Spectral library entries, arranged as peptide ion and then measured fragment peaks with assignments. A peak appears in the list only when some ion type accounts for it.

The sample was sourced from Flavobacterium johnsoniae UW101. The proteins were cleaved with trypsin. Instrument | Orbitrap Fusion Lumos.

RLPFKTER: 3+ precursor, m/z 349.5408
112.086 <8> <Imm-R-NH3>
120.080 <9> <Imm-F>
157.108 <13> <y1-H2O>
158.092 <8> <y1-NH3>
175.118 <37> <y1>
203.102 <8> <int TE-CO>
231.097 <6> <int TE>
242.197 <32> <a2>
253.165 <8> <b2-NH3>
270.192 <100> <b2>
304.161 <16> <y2>
388.181 <5> <y3-NH3>
405.209 <56> <y3>
486.318 <42> <a4>
514.314 <22> <b4>
533.304 <29> <y4>
680.378 <8> <y5>
Probability correct: 99%

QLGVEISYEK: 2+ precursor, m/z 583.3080
129.102 <76> <y1-H2O>
130.086 <22> <y1-NH3>
136.075 <50> <Imm-Y>
147.113 <43> <y1>
157.097 <10> <int GV>
214.155 <62> <a2>
224.139 <22> <b2-H2O>
225.123 <16> <b2-NH3>
242.150 <19> <b2>
258.145 <17> <y2-H2O>
276.155 <22> <y2>
281.161 <9> <b3-H2O>
282.145 <8> <b3-NH3>
286.139 <9> <int GVE>
381.213 <19> <b4-NH3>
439.219 <22> <y3>
509.273 <13> <b5-H2O>
526.251 <61> <y4>
574.304 <71> <p-H2O++>
622.356 <9> <b6-H2O>
639.336 <47> <y5>
709.388 <20> <b7-H2O>
750.369 <28> <y6-H2O>
768.377 <90> <y6>
867.443 <21> <y7>
872.449 <11> <b8-H2O>
924.467 <100> <y8>
1001.496 <17> <b9-H2O>
1037.554 <15> <y9>
Probability correct: 99%

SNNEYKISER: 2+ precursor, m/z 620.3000
136.075 <19> <Imm-Y>
174.087 <9> <a2>
175.118 <38> <y1>
185.055 <10> <b2-NH3>
202.082 <61> <b2>
244.092 <15> <int NE>
292.164 <13> <int YK>
299.098 <13> <b3-NH3>
391.193 <57> <y3>
407.155 <13> <int NEY>
428.141 <17> <b4-NH3>
445.167 <15> <b4>
504.277 <95> <y4>
511.248 <11> <y8-NH3++>
519.763 <21> <y8++>
520.266 <25> <y8++ M+1>
611.785 <16> <p-NH3++>
632.372 <71> <y5>
795.434 <100> <y6>
849.412 <17> <b7>
924.475 <49> <y7>
1021.495 <21> <y8-NH3>
1038.518 <52> <y8>
Probability correct: 99%

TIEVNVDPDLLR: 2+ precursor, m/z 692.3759
175.118 <11> <y1>
187.144 <83> <a2>
215.139 <36> <b2>
344.181 <25> <b3>
401.286 <15> <y3>
613.366 <100> <y5>
728.394 <18> <y6>
941.502 <45> <y8>
1040.571 <23> <y9>
1169.614 <34> <y10>
Probability correct: 99%

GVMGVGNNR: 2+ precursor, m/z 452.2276
104.052 <45> <Imm-M>
129.102 <68> <a2>
157.097 <20> <b2>
175.119 <16> <y1>
189.069 <9> <int MG>
214.119 <4> <int GVG>
345.158 <7> <b4>
460.226 <58> <y4>
559.295 <23> <y5>
616.316 <100> <y6>
747.357 <48> <y7>
Probability correct: 99%